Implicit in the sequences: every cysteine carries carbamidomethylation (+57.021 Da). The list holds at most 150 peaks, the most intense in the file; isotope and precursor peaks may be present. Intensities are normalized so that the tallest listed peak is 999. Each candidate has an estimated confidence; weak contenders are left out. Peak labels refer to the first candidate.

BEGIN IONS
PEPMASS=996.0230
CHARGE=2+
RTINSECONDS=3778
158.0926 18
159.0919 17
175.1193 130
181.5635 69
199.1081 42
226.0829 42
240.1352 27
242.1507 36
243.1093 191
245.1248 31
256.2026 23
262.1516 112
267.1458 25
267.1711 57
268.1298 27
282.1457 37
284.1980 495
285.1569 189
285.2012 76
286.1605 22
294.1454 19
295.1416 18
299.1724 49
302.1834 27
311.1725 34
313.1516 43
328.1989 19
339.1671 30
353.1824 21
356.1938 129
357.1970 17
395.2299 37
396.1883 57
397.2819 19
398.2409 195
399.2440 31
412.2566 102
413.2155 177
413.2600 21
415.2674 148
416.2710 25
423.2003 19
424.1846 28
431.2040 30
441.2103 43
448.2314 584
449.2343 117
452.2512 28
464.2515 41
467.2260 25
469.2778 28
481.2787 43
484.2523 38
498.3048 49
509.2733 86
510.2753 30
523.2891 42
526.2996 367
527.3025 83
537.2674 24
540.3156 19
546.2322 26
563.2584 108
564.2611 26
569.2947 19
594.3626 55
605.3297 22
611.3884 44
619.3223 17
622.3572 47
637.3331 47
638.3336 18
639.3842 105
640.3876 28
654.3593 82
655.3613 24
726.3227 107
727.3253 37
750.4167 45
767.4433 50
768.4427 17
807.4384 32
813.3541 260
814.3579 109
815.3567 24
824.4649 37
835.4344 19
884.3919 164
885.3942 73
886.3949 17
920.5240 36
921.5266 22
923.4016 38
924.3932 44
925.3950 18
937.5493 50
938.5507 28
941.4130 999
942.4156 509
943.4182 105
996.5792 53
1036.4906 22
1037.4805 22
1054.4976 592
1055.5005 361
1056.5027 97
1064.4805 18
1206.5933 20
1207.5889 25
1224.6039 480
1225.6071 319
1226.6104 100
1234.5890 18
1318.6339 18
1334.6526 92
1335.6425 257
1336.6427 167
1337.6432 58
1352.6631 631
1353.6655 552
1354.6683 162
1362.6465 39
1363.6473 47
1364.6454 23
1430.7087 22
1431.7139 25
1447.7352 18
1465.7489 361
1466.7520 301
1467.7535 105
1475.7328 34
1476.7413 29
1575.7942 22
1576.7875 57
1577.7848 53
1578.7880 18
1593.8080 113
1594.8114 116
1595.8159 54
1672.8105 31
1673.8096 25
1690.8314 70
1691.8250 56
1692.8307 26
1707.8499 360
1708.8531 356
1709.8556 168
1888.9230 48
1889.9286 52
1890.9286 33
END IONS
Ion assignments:
y(1)	175.1193
y(2)	262.1516
y(3)	448.2314
y(4)	563.2584
y(5)	726.3227
y(6)	813.3541
y(7)	884.3919
y(8)	941.4130
y(9)	1054.4976
y(10)	1224.6039
y(11)	1352.6631
y(12)	1465.7489
y(13)	1593.8080
y(14)	1707.8499
b(2)	284.1980
b(3)	398.2409
b(4)	526.2996
b(5)	639.3842
b(6)	767.4433
b(7)	937.5493
y(1)-NH3	158.0926
y(2)-NH3	245.1248
y(3)-NH3	431.2040
y(4)-NH3	546.2322
y(8)-H2O	923.4016
y(8)-NH3	924.3932
y(9)-H2O	1036.4906
y(9)-NH3	1037.4805
y(10)-H2O	1206.5933
y(11)-H2O	1334.6526
y(11)-NH3	1335.6425
y(12)-H2O	1447.7352
y(13)-H2O	1575.7942
y(13)-NH3	1576.7875
y(14)-NH3	1690.8314
b(2)-NH3	267.1711
b(4)-NH3	509.2733
b(5)-NH3	622.3572
b(6)-NH3	750.4167
b(7)-NH3	920.5240
a(2)	256.2026
a(4)	498.3048
a(5)	611.3884
internal-QI	242.1507
internal-NQ	243.1093
internal-K(ac)N	285.1569
internal-QK(ac)	299.1724
internal-NQI	356.1938
internal-IQK(ac)	412.2566
internal-K(ac)NQ	413.2155
internal-QK(ac)LG	469.2778
internal-NQIQ	484.2523
internal-QIQK(ac)	540.3156
immonium W	159.0919
b(2) isotope	285.2012
internal-K(ac)N isotope	286.1605
internal-NQI isotope	357.1970
b(3) isotope	399.2440
internal-IQK(ac) isotope	413.2600
y(3) isotope	449.2343
b(4)-NH3 isotope	510.2753
b(4) isotope	527.3025
y(4) isotope	564.2611
b(5) isotope	640.3876
y(5) isotope	727.3253
b(6) isotope	768.4427
y(6) isotope	814.3579
y(6) 2nd isotope	815.3567
y(7) isotope	885.3942
y(7) 2nd isotope	886.3949
b(7)-NH3 isotope	921.5266
y(8)-NH3 isotope	925.3950
b(7) isotope	938.5507
y(8) isotope	942.4156
y(8) 2nd isotope	943.4182
y(9) isotope	1055.5005
y(9) 2nd isotope	1056.5027
y(10)-H2O isotope	1207.5889
y(10) isotope	1225.6071
y(10) 2nd isotope	1226.6104
y(11)-NH3 isotope	1336.6427
y(11)-NH3 2nd isotope	1337.6432
y(11) isotope	1353.6655
y(11) 2nd isotope	1354.6683
y(12) isotope	1466.7520
y(12) 2nd isotope	1467.7535
y(13)-NH3 isotope	1577.7848
y(13)-NH3 2nd isotope	1578.7880
y(13) isotope	1594.8114
y(13) 2nd isotope	1595.8159
y(14)-NH3 isotope	1691.8250
y(14)-NH3 2nd isotope	1692.8307
y(14) isotope	1708.8531
y(14) 2nd isotope	1709.8556
Proposed sequence: IK(ac)NQIQK(ac)LGASYDWSR
Certainty: probable
Modifications: acetylation on K2 and acetylation on K7
Monoisotopic mass: 1990.0272 Da
Error: +2.1 ppm
Bonds covered: 14 of 15
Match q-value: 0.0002
Protein: Valine--tRNA ligase, mitochondrial (VAS1, P07806)
Location: 273-288
Neutral mass: 1990.031 Da
Residues the ladder does not order: I1-K2

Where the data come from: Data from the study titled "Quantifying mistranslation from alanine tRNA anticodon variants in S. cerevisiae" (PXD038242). Material from Saccharomyces cerevisiae was analysed. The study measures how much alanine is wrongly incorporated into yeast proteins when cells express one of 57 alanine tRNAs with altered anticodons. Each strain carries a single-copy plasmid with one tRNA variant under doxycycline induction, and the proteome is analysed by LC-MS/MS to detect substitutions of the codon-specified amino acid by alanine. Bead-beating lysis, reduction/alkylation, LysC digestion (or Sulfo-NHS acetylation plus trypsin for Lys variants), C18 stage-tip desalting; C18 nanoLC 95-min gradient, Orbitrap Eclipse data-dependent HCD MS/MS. The sample: material: cells; medium: medium lacking leucine and uracil. The proteins had been digested by trypsin. Tandem mass spectra were obtained on Orbitrap Eclipse by means of HCD fragmentation.